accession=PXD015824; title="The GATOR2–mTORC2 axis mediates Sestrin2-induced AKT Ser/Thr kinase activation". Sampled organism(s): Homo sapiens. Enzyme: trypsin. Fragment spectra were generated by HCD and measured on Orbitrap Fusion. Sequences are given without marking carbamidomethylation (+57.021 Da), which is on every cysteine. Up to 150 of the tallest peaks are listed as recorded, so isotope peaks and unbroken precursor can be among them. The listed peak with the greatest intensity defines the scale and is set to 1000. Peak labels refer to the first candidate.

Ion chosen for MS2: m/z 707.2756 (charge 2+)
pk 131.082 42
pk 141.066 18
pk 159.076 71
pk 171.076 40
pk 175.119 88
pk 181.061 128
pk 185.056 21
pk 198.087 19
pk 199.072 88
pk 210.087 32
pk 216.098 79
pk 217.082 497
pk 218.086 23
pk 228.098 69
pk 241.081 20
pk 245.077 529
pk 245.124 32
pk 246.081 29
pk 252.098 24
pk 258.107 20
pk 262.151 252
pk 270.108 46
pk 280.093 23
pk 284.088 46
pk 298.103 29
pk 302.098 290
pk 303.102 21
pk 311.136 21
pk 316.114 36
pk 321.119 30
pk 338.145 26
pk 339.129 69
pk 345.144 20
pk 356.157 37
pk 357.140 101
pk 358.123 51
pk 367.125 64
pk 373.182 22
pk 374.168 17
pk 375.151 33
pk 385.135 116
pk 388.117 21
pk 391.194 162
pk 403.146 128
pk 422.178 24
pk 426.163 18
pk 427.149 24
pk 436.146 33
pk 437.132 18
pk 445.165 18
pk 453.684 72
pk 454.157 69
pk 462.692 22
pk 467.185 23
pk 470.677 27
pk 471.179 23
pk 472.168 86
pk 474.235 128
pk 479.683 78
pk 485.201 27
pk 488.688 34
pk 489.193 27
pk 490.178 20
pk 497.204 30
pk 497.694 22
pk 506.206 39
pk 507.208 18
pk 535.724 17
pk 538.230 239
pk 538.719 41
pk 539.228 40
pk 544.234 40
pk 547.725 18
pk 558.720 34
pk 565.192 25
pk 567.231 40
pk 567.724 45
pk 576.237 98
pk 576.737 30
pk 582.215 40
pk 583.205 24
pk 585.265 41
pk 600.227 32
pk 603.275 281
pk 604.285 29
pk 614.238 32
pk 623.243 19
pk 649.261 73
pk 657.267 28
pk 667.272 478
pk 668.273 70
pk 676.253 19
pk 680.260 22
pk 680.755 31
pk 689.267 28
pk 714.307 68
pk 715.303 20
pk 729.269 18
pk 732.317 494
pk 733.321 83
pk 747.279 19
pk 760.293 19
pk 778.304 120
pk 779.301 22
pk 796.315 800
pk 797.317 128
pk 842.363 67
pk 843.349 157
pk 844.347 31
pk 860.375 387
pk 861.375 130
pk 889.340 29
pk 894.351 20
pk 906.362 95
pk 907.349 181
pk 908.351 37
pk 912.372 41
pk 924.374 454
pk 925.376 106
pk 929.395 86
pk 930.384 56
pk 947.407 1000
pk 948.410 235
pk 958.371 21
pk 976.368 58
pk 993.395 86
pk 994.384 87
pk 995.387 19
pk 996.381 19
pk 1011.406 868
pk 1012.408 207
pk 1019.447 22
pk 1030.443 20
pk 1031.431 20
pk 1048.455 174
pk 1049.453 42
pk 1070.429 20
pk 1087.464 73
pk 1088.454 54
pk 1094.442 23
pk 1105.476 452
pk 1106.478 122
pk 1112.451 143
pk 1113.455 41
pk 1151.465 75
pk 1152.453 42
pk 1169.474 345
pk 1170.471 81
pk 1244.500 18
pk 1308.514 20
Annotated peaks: 947.407 [y8-CH4SO+]; 1011.406 [y8+]; 796.315 [y6+]; 245.077 [b2+]; 217.082 [a2+]; 732.317 [y6-CH4SO+]; 667.272 [y5+]; 924.374 [y7+]; 1105.476 [y10-CH4SO+]; 860.375 [y7-CH4SO+]; 1169.474 [y10+]; 302.098 [b3+]; 603.275 [y5-CH4SO+]; 262.151 [y2+]; 538.230 [y4+]; 948.410 [y8-CH4SO+ 13C]; 1012.408 [y8+ 13C]; 907.349 [y7-NH3+]; 1048.455 [y9-CH4SO+]; 391.194 [y3+]; 1112.451 [y9+]; 861.375 [y7-CH4SO+ 13C]; 403.146 [b4+]; 797.317 [y6+ 13C]; 1106.478 [y10-CH4SO+ 13C]; 778.304 [y6-H2O+]; 385.135 [b4-H2O+]; 925.376 [y7+ 13C]; 576.237 [y10-H2O++]; 906.362 [y7-H2O+]; 175.119 [y1+]; 994.384 [y8-NH3+]; 993.395 [y8-H2O+]; 472.168 [b5-H2O+]; 733.321 [y6-CH4SO+ 13C]; 1170.471 [y10+ 13C]; 216.098 [int. SQ]; 1151.465 [y10-H2O+]; 649.261 [y5-H2O+]; 453.684 [y7-H2O++]; 159.076 [int. GT]; 668.273 [y5+ 13C]; 284.088 [b3-H2O+]; 1152.453 [y10-NH3+]; 1049.453 [y9-CH4SO+ 13C]; 131.082 [int. GT-CO]; 1113.455 [y9+ 13C]; 506.206 [y8++]; 908.351 [y7-NH3+ 13C]; 375.151 [a4+]; 600.227 [b6-H2O+]; 245.124 [y2-NH3+]; 497.204 [y8-H2O++]; 576.737 [y10-H2O++ 13C]; 246.081 [b2+ 13C]; 1094.442 [y9-H2O+]; 218.086 [a2+ 13C]; 779.301 [y6-H2O+ 13C]; 497.694 [y8-NH3++]; 373.182 [y3-H2O+]; 462.692 [y7++]; 303.102 [b3+ 13C]; 258.107 [int. QE]; 490.178 [b5+]; 198.087 [int. SQ-H2O]; 747.279 [b7+]; 995.387 [y8-NH3+ 13C]; 729.269 [b7-H2O+]; 547.725 [y9-H2O++]; 141.066 [int. GT-H2O]; 374.168 [y3-NH3+]
What it could be:
1. DEGTSQEEM(ox)ESR (0.99)
Modified residues: oxidation on M9; Elemental formula: C52H84N16O28S; Calculated monoisotopic mass: 1412.5362 Da; Precursor error: +0.3 ppm; Matched intensity: 78%; Backbone bonds with an ion: 10 of 11; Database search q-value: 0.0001; Protein match: Sestrin-2 (SESN2, P58004); Species: Homo sapiens; Neutral mass: 1412.537 Da; Order taken from the database: D1-E2